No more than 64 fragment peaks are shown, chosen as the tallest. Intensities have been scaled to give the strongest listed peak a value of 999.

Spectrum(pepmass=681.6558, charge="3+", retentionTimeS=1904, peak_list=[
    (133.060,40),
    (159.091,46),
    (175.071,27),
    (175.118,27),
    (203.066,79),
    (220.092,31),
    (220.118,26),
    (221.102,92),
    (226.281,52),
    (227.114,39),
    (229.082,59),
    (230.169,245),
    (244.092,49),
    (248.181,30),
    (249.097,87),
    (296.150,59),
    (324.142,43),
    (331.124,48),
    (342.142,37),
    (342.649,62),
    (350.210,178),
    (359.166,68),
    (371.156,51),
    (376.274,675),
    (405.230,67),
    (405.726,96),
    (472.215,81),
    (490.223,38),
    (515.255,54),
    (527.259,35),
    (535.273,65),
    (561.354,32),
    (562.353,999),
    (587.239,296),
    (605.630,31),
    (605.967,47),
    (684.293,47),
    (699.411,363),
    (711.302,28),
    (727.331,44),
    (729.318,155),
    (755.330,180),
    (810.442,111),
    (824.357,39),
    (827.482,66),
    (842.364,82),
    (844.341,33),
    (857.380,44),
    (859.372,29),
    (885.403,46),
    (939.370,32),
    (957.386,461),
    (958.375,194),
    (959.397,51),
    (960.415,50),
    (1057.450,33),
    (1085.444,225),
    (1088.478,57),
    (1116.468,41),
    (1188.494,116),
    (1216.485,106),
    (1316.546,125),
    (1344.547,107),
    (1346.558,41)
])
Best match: [Acetyl]-ADSRDPASDQMQHWK[TMT6plex] [firm]
Mods: acetylation on the N-terminus and a TMT 6/10/11-plex tag on K15
Elemental formula: C83[13C]4H132N25[15N]O29S
Calculated monoisotopic mass: 2041.9479 Da
Intensity explained: 78%
Backbone bonds with an ion: 12 of 14
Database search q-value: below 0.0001
Protein: Catalase (CAT, P04040)
Protein positions: 2-16
Protein's organism: Homo sapiens
Precursor neutral mass: 2041.946 Da
Stretches of unproven order: A1-D2, S3-R4
What each peak is: 159.091 [W immonium] | 175.071 [int. DS-CO] | 203.066 [int. DS] | 229.082 [b2] | 230.169 [tag ion] | 244.092 [int. DQ] | 296.150 [int. HW-CO] | 324.142 [int. HW] | 331.124 [int. SDQ] | 342.649 [b6++] | 350.210 [y3++] | 359.166 [int. DSR] | 371.156 [int. DPAS] | 376.274 [y1] | 405.726 [y4-NH3++] | 472.215 [b4] | 535.273 [y6-NH3++] | 562.353 [y2] | 587.239 [b5] | 605.630 [y13+++] | 605.967 [y13+++ M+1] | 684.293 [b6] | 699.411 [y3] | 727.331 [a7] | 755.330 [b7] | 810.442 [y4-NH3] | 824.357 [b8-H2O] | 842.364 [b8] | 939.370 [b9-H2O] | 957.386 [b9] | 1057.450 [a10] | 1085.444 [b10] | 1188.494 [a11] | 1216.485 [b11] | 1316.546 [a12] | 1344.547 [b12]

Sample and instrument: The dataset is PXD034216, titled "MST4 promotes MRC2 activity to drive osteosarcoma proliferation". Organism(s): Homo sapiens. The sample: strain: SaOS-2; material: osteosarcoma cells; tmt mix: MST4 overexpression and empty vector control, three replicates each. Proteins were digested with trypsin. Recorded with HCD fragmentation (instrument: Orbitrap Fusion).